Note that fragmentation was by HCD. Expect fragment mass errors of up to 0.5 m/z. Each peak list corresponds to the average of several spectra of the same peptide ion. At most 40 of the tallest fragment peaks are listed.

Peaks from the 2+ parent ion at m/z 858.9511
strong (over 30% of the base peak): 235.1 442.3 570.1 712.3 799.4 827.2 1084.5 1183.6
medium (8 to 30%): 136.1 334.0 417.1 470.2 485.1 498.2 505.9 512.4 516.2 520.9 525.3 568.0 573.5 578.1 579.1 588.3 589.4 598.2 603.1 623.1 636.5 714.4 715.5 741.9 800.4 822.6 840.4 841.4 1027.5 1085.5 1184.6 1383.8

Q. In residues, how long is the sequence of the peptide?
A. It has 17 residues.

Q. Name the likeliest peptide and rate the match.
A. M[Oxidation]SVTVVGTVDGGRPPTK, very high

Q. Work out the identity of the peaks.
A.
mz,ion
235.1,b2
334.0,b3
417.1,b4-H2O
442.3,y4
516.2,b5-H2O
598.2,y5
712.3,y7
741.9,y15 2+
827.2,y8
1027.5,y10
1084.5,y11
1085.5,y11 iso1
1183.6,y12
1184.6,y12 iso1
1383.8,y14

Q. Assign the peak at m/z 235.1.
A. m/z 235.1 is due to b2, that is, the first 2 residues (MS), charge 1+.

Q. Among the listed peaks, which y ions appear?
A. y4, y5, y7, y8, y10, y11, y12, y14 and y15.

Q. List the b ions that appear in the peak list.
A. b2 and b3.